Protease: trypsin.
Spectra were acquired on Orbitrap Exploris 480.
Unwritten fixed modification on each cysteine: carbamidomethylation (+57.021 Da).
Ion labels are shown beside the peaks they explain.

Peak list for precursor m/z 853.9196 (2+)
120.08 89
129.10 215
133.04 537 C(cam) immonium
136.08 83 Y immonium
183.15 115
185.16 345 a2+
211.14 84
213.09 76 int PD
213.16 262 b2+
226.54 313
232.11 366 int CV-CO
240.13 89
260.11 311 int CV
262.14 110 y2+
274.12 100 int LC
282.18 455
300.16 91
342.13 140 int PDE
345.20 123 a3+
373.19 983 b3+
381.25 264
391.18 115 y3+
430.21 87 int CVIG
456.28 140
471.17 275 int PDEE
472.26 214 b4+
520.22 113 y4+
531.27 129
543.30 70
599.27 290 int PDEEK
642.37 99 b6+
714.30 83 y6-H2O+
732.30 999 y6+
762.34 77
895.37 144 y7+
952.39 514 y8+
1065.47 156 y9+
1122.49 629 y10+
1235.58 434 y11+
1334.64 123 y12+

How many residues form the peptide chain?
Number of residues: 15.

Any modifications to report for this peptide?
No, none.

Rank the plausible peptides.
VLCVIGIGYPDEEKD 0.99